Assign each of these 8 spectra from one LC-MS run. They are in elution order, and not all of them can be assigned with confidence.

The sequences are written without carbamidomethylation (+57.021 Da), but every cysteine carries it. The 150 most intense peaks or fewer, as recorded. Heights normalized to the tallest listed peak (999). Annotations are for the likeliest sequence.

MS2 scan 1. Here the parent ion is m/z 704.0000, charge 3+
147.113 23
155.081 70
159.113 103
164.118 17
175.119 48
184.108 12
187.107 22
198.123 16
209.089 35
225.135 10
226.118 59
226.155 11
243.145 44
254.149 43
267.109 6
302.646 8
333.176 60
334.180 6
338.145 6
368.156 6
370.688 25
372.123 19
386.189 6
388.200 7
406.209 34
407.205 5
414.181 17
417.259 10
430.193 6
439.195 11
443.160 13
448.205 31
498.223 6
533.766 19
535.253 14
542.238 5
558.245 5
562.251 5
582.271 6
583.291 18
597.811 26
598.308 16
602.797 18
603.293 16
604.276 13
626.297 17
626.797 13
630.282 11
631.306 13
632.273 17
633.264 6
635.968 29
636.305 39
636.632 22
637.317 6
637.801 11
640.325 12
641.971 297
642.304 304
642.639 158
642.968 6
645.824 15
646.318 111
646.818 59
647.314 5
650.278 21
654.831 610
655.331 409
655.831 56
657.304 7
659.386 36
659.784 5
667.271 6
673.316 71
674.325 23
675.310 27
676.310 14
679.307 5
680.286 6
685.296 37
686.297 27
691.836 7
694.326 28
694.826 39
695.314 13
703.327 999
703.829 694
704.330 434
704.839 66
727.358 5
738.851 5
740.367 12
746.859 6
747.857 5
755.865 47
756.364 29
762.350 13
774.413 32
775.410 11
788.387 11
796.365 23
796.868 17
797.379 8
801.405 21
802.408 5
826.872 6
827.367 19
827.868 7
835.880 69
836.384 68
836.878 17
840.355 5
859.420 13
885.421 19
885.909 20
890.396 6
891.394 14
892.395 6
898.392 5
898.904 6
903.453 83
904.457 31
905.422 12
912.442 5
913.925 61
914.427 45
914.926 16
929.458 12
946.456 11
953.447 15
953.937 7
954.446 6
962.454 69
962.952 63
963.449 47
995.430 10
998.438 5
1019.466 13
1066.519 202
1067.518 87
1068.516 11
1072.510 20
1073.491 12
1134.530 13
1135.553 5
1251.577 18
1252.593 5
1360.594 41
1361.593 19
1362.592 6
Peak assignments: y18+++ M+1 642.30; y18+++ 641.97; y9+ 1066.52; y18+++ M+2 642.64; a2+ 159.11; y9+ M+1 1067.52; y6+ 673.32; y18++ 962.45; y15++ 835.88; y15++ M+1 836.38; y18++ M+1 962.95; y17++ 913.93; y3+ 333.18; y14++ 755.87; y18++ M+2 963.45; y17++ M+1 914.43; int(VPG) 254.15; y4+ 448.21; y14++ M+1 756.36; y6+ M+1 674.33; y1+ 147.11; b2+ 187.11; y7+ 801.41; y9++ 533.77; y16++ 885.42; y15-NH3++ 827.37; int(PGVC) 414.18; y17++ M+2 914.93; y18-H2O++ 953.45; y17-NH3++ 905.42; y8+ 929.46; y9+ M+2 1068.52; y15-NH3++ M+1 827.87; b7+ 657.30; y12++ 691.84; y3+ M+1 334.18; y14-H2O++ 746.86; y15-H2O++ 826.87; b6-H2O+ 582.27; y4-H2O+ 430.19; y18+++ M+3 642.97; y8-NH3+ 912.44; y7+ M+1 802.41; int(PGVCGA) 542.24; y5-H2O+ 558.25; y13++ 727.36
Possible peptides:
1) SVPGVCGASQTHQKPQN(+0.98)GEK, 98%

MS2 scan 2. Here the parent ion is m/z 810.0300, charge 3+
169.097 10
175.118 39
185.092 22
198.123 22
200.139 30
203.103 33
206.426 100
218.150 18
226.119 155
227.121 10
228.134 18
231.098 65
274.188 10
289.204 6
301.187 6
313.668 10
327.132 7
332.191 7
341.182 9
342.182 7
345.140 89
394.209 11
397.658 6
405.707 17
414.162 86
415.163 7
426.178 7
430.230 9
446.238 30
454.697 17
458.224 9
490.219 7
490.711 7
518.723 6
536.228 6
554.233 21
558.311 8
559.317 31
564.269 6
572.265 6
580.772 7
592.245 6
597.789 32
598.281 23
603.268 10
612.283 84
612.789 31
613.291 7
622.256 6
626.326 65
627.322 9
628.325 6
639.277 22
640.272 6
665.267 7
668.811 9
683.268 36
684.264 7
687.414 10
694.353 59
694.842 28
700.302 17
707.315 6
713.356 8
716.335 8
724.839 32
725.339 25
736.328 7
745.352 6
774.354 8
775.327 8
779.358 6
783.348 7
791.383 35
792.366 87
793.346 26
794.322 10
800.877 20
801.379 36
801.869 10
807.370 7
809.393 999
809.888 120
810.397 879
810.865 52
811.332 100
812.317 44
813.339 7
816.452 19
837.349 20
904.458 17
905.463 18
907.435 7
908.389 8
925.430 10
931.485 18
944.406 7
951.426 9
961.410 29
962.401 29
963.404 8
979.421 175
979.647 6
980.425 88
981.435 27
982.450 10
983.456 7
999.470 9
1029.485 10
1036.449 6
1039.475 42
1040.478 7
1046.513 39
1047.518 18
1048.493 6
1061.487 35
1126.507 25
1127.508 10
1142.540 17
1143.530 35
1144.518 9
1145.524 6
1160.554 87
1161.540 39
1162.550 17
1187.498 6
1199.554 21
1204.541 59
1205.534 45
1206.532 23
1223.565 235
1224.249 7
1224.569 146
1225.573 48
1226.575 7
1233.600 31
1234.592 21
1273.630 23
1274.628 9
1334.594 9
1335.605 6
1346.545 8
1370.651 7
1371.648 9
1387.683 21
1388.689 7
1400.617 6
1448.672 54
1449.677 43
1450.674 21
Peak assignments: y12+ 1223.57; b10+ 979.42; y12+ M+1 1224.57; int(SQE) 345.14; b10+ M+1 980.43; int(PSGGD) 414.16; y12++ 612.28; y5+ 626.33; b12+ 1204.54; y14+ 1448.67; y12+ M+2 1225.57; y14+ M+1 1449.68; y10+ 1039.48; y1+ 175.12; b7+ 683.27; y14++ 724.84; y12++ M+1 612.79; b10-NH3+ 962.40; b10-H2O+ 961.41; b10+ M+2 981.44; y11+ 1126.51; y14++ M+1 725.34; y14+ M+2 1450.67; b6+ 554.23; y7++ 405.71; b9++ 454.70; int(QPAP) 394.21; y12-H2O++ 603.27; y8+ 925.43; b8-NH3+ 794.32; y5++ 313.67; y9+ 982.45; y11+ M+1 1127.51; a10+ 951.43; y13-NH3+ 1334.59; y6+ 713.36; y14-NH3++ 716.34; b9+ 908.39; b10-NH3+ M+1 963.40; y10+ M+1 1040.48; int(PSGGD) M+1 415.16; y8-H2O+ 907.44; b5+ 426.18; y12++ M+2 613.29; b7-H2O+ 665.27; y9+ M+1 983.46; b10++ 490.22; y12+ M+3 1226.58; b6-H2O+ 536.23; b12-NH3+ 1187.50; y13-NH3+ M+1 1335.61; y20-NH3++ 1036.45; b8-NH3++ 397.66
Possible peptides:
1) GSGHSQEQPAPQPSGGDPSPPQER as its M+1 isotope, 90%

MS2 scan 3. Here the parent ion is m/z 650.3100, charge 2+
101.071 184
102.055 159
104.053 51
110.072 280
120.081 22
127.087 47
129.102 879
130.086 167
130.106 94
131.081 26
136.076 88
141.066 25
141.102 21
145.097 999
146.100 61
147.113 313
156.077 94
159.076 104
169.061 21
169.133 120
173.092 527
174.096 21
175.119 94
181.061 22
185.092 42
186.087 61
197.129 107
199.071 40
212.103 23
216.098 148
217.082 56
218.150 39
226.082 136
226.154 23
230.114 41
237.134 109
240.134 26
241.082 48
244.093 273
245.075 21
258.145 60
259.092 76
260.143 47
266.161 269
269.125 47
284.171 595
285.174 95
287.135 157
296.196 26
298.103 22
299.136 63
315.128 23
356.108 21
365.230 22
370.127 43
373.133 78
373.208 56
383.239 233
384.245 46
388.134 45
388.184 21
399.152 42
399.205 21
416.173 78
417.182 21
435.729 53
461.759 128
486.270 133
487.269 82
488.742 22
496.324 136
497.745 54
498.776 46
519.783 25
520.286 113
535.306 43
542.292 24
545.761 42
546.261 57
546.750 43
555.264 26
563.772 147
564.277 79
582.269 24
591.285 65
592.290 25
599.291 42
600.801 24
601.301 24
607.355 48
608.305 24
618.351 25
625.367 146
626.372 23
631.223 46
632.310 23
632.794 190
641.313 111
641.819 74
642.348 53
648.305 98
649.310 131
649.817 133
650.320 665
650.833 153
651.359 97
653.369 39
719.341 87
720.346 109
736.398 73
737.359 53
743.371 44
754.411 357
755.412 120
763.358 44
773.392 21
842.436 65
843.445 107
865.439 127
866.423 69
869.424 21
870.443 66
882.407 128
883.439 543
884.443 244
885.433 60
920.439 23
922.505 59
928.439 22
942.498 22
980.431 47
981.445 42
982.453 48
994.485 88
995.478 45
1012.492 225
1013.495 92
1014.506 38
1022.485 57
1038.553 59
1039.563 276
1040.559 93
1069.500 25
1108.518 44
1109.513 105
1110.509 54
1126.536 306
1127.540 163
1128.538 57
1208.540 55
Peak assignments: a2+ 145.10; y1-H2O+ 129.10; parent++ M+1 650.32; y2+ 284.17; b2+ 173.09; y6+ 754.41; y1+ 147.11; y9+ 1126.54; immonium H 110.07; int(NE) 244.09; y2-H2O+ 266.16; y3+ 383.24; y8+ 1012.49; y1-NH3+ 130.09; y9+ M+1 1127.54; immonium E 102.06; b3+ 287.14; int(NE-CO) 216.10; y9++ 563.77; y5+ 625.37; y4+ 496.32; int(NE-H2O) 226.08; parent++ 649.82; y7-H2O+ 865.44; y6+ M+1 755.41; int(VH) 237.13; y9-NH3+ 1109.51; y2+ M+1 285.17; y1-H2O+ M+1 130.11; y8+ M+1 1013.50; y8-H2O+ 994.49; y9++ M+1 564.28; int(NEE) 373.13; b4+ 416.17; int(EE) 259.09; y6-H2O+ 736.40; y7-NH3+ 866.42; int(AN) 186.09; a2+ M+1 146.10; y9+ M+2 1128.54; y9-NH3+ M+1 1110.51; y8-H2O++ 497.75; int(EE-H2O) 241.08; y5-H2O+ 607.36; b3-H2O+ 269.13; y3+ M+1 384.25; int(EEE) 388.13; y9-H2O+ 1108.52; int(EEE-H2O) 370.13; y10++ 599.29; b4-NH3+ 399.15; y8+ M+2 1014.51; y9-NH3++ 555.26; y5+ M+1 626.37; int(ANE) 315.13; y3-H2O+ 365.23; a4+ 388.18; b2+ M+1 174.10
Possible peptides:
1) TANEEEEIVHK as its M+1 isotope, 90%

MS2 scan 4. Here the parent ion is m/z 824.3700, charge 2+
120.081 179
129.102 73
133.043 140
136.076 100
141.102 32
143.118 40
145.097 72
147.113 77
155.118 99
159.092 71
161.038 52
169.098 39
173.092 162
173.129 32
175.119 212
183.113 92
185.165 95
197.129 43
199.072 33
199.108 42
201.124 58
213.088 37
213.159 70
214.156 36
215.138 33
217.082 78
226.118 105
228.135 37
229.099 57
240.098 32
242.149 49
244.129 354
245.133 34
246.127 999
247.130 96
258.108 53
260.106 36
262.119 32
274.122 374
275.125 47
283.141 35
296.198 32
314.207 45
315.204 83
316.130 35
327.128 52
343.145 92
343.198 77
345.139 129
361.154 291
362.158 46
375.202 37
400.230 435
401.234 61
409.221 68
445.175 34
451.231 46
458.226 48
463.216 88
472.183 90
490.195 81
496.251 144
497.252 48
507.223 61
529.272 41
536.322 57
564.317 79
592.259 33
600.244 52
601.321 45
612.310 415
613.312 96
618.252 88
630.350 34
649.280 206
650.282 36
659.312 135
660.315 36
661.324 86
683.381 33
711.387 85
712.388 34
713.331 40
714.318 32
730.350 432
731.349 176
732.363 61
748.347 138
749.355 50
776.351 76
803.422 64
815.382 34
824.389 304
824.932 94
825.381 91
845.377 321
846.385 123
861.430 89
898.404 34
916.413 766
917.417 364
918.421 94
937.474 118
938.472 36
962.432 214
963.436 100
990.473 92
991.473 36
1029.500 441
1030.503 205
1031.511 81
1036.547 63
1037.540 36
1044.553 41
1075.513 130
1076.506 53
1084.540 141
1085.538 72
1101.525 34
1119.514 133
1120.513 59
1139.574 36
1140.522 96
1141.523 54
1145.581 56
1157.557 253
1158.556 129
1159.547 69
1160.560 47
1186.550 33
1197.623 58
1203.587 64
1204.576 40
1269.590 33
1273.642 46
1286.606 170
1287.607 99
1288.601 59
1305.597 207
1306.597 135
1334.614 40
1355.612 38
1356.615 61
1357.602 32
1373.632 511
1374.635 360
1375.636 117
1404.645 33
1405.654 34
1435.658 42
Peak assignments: a2+ 246.13; y8+ 916.41; y12+ 1373.63; y9+ 1029.50; y6+ 730.35; b2+ 274.12; y8+ M+1 917.42; y12+ M+1 1374.64; y7+ 845.38; b3+ 361.15; y10+ 1157.56; y1+ 175.12; y9+ M+1 1030.50; immonium F 120.08; y6+ M+1 731.35; y11+ 1286.61; y4+ 496.25; a1+ 133.04; y5+ 659.31; int(SEQ) 345.14; y10+ M+1 1158.56; y7+ M+1 846.39; y12+ M+2 1375.64; immonium Y 136.08; y11+ M+1 1287.61; a2+ M+1 247.13; y10-NH3+ 1140.52; y8+ M+2 918.42; b3-H2O+ 343.15; int(LS-H2O) 183.11; b4-H2O+ 472.18; b5+ 618.25; y9+ M+2 1031.51; b4+ 490.20; int(SE) 217.08; y3+ 409.22; y12-NH3+ 1356.62; y11+ M+2 1288.60; int(LS) 201.12; y10-NH3+ M+1 1141.52; int(EQ) 258.11; int(SEQ-H2O) 327.13; b5-H2O+ 600.24; int(QI) 242.15; int(LSEQ) 458.23; y4+ M+1 497.25; b2+ M+1 275.13; b3+ M+1 362.16; b6-H2O+ 713.33; y12-H2O+ 1355.61; y5+ M+1 660.32; int(QI-CO) 214.16; y8-H2O+ 898.40; int(SE-H2O) 199.07; int(LS-CO) 173.13; b6-NH3+ 714.32; int(EQ-H2O) 240.10
Possible peptides:
1) CLSEQIADAYSSFR as its M+1 isotope, 90%

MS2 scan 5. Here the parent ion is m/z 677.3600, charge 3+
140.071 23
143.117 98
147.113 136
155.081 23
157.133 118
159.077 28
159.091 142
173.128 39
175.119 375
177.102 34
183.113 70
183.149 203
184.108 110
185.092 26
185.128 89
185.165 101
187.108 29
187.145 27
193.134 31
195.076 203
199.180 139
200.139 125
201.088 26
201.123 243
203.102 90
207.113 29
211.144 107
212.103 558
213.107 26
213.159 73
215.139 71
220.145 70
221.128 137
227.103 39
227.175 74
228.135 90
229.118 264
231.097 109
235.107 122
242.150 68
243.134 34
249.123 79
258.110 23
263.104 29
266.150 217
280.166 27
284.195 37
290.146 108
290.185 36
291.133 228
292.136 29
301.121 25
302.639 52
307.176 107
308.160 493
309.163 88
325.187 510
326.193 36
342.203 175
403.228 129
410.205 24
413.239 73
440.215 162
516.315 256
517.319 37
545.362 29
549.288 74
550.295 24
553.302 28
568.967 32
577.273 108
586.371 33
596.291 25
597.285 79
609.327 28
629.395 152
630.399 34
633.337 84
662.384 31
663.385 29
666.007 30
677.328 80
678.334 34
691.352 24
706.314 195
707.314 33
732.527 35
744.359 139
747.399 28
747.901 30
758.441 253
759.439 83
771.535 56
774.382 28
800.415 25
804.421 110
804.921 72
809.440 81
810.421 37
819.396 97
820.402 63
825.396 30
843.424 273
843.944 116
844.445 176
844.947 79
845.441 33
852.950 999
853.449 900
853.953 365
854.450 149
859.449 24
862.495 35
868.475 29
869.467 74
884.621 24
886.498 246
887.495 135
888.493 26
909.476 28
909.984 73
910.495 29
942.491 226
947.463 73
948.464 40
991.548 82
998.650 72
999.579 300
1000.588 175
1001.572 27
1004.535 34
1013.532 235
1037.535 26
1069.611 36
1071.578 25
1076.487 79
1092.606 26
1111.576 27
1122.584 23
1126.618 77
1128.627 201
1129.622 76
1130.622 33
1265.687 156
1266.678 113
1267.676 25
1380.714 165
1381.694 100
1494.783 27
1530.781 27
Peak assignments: y14++ 852.95; y14++ M+1 853.45; b2+ 212.10; b3+ 325.19; b3-NH3+ 308.16; y1+ 175.12; y14++ M+2 853.95; y8+ 999.58; int(ID) 229.12; y4+ 516.32; y6+ 758.44; y7+ 886.50; int(ID-CO) 201.12; int(PL-CO) 183.15; b2-NH3+ 195.08; y9+ 1128.63; int(PNIDHE) 706.31; y14-NH3++ 844.45; y8+ M+1 1000.59; int(LID) 342.20; y11+ 1380.71; int(PNID) 440.22; y10+ 1265.69; y5+ 629.40; y14++ M+3 854.45; int(LL-CO) 199.18; y7+ M+1 887.50; y3+ 403.23; int(NI-CO) 200.14; y14-H2O++ 843.94; a2+ 184.11; y13++ 804.42; y2+ 290.15; int(PNIDH) 577.27; int(PL) 211.14; b3-H2O+ 307.18; int(NI) 228.14; b3-NH3+ M+1 309.16; y10++ 633.34; y6+ M+1 759.44; y14-NH3++ M+1 844.95; y9+ M+1 1129.62; y7-NH3+ 869.47; int(LL) 227.18; y13++ M+1 804.92; int(EL-CO) 215.14; int(LQ) 242.15; y4+ M+1 517.32; b3+ M+1 326.19; y5+ M+1 630.40; int(EL) 243.13; y9+ M+2 1130.62; y14-NH3++ M+2 845.44; int(PNIDHE) M+1 707.31; y14+++ 568.97; y12++ M+1 747.90; y12++ 747.40; b2+ M+1 213.11; y7+ M+2 888.49; int(QE) 258.11
Possible peptides:
1) NPLPNIDHELQELLIDR as its M+1 isotope, 90%

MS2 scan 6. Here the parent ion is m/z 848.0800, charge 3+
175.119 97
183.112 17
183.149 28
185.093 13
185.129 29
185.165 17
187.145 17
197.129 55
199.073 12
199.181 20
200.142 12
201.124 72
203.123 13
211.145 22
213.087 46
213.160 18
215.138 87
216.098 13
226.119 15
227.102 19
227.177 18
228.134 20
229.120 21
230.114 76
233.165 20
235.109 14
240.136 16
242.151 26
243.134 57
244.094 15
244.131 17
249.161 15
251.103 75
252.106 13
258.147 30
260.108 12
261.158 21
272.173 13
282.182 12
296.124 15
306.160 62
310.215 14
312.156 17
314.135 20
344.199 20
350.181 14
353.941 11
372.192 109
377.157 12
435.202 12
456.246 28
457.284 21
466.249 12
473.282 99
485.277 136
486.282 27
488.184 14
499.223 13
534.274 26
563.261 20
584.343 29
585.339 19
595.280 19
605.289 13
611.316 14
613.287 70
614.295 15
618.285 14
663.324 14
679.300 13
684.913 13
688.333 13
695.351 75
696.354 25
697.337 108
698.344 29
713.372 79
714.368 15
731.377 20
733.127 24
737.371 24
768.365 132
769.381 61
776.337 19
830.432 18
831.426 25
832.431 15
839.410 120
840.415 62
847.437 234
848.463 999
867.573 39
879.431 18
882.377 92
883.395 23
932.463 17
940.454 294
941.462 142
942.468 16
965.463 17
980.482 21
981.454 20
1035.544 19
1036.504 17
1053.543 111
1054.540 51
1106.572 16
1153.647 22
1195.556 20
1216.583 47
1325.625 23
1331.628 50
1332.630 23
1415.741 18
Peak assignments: y8+ 940.45; y8+ M+1 941.46; y6+ 768.37; y7+ 839.41; y9+ 1053.54; y5+ 697.34; y1+ 175.12; b6+ 713.37; b6-H2O+ 695.35; int(PESLAD) 613.29; y7+ M+1 840.42; y2+ 306.16; y9+ M+1 1054.54; y11+ 1331.63; b2+ 258.15; y5+ M+1 698.34; y4+ 534.27; b6-H2O+ M+1 696.35; y11+ M+1 1332.63; b12+ 1325.63; int(PES) 314.14; y9-H2O+ 1035.54; y9-NH3+ 1036.50; int(TAA) 244.13; y8+ M+2 942.47; b2-H2O+ 240.14; int(PES-H2O) 296.12; b6+ M+1 714.37; int(TAA-H2O) 226.12; int(PESLAD) M+1 614.30; b12++ 663.32; b3-NH3++ 185.09; y3+ 435.20
Possible peptides:
1) EKQPMVPESLADYITAAYVEMR as its M+1 isotope, 90%

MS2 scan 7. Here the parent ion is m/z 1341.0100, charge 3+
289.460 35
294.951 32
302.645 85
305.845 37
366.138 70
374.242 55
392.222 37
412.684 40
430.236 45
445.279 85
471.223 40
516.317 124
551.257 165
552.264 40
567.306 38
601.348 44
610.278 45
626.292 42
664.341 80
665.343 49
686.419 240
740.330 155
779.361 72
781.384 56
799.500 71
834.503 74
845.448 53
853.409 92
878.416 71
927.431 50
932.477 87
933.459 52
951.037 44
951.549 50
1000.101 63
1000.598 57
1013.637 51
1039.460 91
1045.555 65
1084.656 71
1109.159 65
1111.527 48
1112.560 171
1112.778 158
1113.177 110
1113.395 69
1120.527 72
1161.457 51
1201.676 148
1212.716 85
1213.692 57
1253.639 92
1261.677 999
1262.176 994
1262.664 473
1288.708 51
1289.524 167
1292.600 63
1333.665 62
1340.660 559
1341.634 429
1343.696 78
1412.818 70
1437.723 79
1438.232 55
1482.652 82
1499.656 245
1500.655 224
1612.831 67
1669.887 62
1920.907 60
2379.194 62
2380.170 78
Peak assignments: y25++ 1261.68; y25++ M+1 1262.18; b14+ 1499.66; y7+ 686.42; b14+ M+1 1500.66; b12+ 1289.52; y5+ 516.32; y4+ 445.28; y12+ 1212.72; b14-NH3+ 1482.65; y11+ 1084.66; y8+ 799.50; y3+ 374.24; y10+ 1013.64; b11+ 1161.46; b6-H2O+ 626.29; int(NQDL) 471.22
Possible peptides:
1) ASQTQQEDSGEQPLPPTSNQDLGEASLQATLLGLAALNK, 90%

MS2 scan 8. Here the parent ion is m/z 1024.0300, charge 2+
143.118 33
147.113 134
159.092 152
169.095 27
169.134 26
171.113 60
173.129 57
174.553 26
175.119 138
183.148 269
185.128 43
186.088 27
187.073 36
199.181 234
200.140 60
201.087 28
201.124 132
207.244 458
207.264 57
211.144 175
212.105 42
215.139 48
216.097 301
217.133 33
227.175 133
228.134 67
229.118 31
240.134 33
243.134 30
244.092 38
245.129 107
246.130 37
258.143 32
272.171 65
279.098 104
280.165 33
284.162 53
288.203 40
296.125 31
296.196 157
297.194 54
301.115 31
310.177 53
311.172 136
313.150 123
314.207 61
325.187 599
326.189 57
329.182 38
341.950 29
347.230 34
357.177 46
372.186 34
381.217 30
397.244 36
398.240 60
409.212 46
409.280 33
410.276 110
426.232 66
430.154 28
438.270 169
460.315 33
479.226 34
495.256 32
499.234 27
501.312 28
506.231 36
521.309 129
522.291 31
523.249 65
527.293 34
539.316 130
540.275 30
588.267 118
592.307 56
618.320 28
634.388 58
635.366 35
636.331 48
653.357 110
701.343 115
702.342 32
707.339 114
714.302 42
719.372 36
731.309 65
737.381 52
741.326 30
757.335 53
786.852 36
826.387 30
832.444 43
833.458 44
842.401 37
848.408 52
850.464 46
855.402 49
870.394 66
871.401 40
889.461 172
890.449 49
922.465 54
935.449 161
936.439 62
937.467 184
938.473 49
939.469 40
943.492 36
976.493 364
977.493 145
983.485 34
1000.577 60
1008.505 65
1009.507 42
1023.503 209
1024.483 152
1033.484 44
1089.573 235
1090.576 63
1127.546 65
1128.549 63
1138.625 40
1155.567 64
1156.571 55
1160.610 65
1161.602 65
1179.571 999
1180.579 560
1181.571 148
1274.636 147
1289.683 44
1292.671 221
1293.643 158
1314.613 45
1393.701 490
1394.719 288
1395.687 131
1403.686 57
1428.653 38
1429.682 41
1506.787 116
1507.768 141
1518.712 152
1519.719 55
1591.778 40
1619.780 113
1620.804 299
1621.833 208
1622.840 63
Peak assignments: y9+ 1179.57; int(NPL) 325.19; y9+ M+1 1180.58; y11+ 1393.70; b2+ 216.10; y7+ 935.45; y10-H2O+ 1274.64; y1+ 147.11; b3+ 313.15; y4+ 588.27; y12+ 1506.79; y5+ 701.34; int(PFSFID) 707.34; b4+ 426.23; b5-H2O+ 523.25; a4+ 398.24; int(NPL) M+1 326.19; y2+ 310.18; b7-H2O+ 737.38; b6-H2O+ 636.33; b4-NH3+ 409.21; b8-H2O+ 850.46; int(PFSF) 479.23; y5+ M+1 702.34; int(FSFI) 495.26; b3-NH3+ 296.13
Possible peptides:
1) TNPLN(+0.98)ITLPFSFIDYYK, 60%
2) TNPLNITLPFSFIDYYK as its M+1 isotope, 35%

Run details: Material from Homo sapiens was analysed. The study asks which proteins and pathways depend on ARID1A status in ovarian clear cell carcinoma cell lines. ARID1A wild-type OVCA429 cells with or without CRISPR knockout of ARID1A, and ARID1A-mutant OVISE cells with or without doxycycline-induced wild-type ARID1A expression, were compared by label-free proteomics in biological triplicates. Conditions of this sample: strain: OVISE; material: cultured cells; genotype: ARID1A mutant with tet-inducible wild-type ARID1A; treatment: vehicle (DMSO); time: 96 h; medium: RPMI 1640 with 10% fetal calf serum. Cleaved with trypsin. Fragmented using HCD.